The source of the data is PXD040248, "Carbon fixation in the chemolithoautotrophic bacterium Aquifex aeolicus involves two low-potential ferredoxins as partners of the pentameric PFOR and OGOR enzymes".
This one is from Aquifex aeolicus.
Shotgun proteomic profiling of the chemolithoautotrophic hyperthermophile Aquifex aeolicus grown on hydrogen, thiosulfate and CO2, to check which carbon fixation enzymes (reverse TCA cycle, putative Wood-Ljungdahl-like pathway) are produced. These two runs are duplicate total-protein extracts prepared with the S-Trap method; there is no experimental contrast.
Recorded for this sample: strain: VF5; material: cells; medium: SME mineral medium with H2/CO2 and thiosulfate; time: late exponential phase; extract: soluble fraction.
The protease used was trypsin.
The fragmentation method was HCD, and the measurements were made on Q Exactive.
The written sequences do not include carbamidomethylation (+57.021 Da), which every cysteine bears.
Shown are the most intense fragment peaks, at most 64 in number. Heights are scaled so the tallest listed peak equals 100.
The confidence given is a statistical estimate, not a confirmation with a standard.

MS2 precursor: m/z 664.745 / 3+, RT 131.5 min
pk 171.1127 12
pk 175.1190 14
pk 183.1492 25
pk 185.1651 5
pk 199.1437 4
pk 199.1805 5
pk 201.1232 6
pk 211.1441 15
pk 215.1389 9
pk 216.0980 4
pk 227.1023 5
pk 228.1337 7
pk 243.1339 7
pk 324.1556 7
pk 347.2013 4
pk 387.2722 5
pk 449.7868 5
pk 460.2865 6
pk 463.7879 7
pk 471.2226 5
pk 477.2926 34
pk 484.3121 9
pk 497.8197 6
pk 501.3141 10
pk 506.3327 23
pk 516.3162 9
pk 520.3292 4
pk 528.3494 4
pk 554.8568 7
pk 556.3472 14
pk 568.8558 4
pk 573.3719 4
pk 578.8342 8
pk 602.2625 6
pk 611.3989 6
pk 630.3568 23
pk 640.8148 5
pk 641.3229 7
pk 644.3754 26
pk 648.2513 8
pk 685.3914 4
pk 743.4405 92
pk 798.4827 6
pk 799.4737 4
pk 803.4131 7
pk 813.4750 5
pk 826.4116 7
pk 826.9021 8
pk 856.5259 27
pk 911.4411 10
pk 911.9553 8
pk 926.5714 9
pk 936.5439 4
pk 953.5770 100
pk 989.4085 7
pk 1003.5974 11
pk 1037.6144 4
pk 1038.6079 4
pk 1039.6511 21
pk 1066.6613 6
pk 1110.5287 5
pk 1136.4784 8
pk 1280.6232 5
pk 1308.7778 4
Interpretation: KITNVKELLPILEQVVR (confidence 99%)
Molecular formula: C91H162N24O25; Theoretical neutral mass: 1991.2143 Da; Intensity explained: 62%; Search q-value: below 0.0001; Source protein: Chaperonin GroEL (groEL, O67943); Protein positions: 226-242; Species: Aquifex aeolicus; Precursor neutral mass: 1991.213 Da; Stretches of unproven order: K1-V5, E7-L8, Q14-V16
Marked peaks: 175.1190 is y1, 183.1492 is int LP-CO, 199.1437 is int VV, 211.1441 is int LP, 215.1389 is int IT, 216.0980 is int TN, 228.1337 is int QV, 243.1339 is int EL, 463.7879 is b8++, 477.2926 is y8++, 484.3121 is int KELL, 501.3141 is y4, 520.3292 is b9++, 528.3494 is a5, 556.3472 is b5, 568.8558 is b10++, 630.3568 is y5, 743.4405 is y6, 856.5259 is y7, 926.5714 is b8, 936.5439 is y8-NH3, 953.5770 is y8, 1039.6511 is b9, 1066.6613 is y9, 1308.7778 is y11